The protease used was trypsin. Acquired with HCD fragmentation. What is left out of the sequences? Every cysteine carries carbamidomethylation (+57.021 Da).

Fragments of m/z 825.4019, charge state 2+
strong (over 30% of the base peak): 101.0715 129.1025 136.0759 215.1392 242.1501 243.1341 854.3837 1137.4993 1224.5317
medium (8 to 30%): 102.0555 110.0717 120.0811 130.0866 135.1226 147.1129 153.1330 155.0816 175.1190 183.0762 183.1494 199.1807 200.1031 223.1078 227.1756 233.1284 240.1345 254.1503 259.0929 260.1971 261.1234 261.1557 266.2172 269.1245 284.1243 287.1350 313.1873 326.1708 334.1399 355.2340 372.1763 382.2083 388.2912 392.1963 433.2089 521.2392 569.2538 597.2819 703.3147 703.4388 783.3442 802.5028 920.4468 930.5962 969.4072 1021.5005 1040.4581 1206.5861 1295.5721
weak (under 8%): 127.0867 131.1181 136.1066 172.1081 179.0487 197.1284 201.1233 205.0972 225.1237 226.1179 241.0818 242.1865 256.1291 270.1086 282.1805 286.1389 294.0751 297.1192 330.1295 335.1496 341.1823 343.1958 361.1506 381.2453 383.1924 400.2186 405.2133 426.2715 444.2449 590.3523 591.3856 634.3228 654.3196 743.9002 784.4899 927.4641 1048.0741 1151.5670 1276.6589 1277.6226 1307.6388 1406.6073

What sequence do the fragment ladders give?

Given a precursor m/z of 825.4019 and a charge of 2+, the neutral mass equals 1648.789 Da.

y ions: C-terminus first, starting mass water plus a proton (19.018):
y1 175.1190: +156.1012 = R
y2 335.1496: +160.0306 = C(+57.02)
y4 597.2819: +262.1323 = a gap that could be V + Y
y(n) 783.3442: +186.0623 = a gap that could be W, or A + D, or E + G
y(n) 854.3837: +71.0395 = A
y(n) 969.4072: +115.0235 = D
y(n) 1137.4993: +168.0921 = a gap that could be A + P
y(n) 1224.5317: +87.0324 = S
y(n) 1295.5721: +71.0404 = A
The whole peptide (MH+) lies 354.22 above the last y ion, matching an open gap

Stepping through the b ions from the N-terminus, beginning from a proton (1.007):
b2 227.1756: +226.1683 = a gap consistent with L/I + L/I
b3 355.2340: +128.0584 = Q
b4 426.2715: +71.0375 = A

These steps get as far as <226.1683>QAS<168.0921>DA<186.0623><262.1323>CR, leaving the gaps open.

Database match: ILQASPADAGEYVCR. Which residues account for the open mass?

226.1683 = IL (calculated 226.168)
168.0921 = PA (calculated 168.090)
186.0623 = GE (calculated 186.064)
262.1323 = YV (calculated 262.132)
The peptide's calculated mass is 1648.788 Da.

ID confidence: 99%
Peaks accounted for:
1137.50 y10
854.38 y7
101.07 immonium Q
136.08 immonium Y
1224.53 y11
355.23 b3
1295.57 y12
199.18 a2
227.18 b2
597.28 y4
783.34 y6
287.14 QAS internal
269.12 QAS-H2O internal
969.41 y8
569.25 y10²⁺
313.19 LQA internal
284.12 PAD internal
102.06 immonium E
175.12 y1
703.31 y13-H2O²⁺
426.27 b4
335.15 y2
400.22 LQAS internal
256.13 ASP internal
1406.61 y13-NH3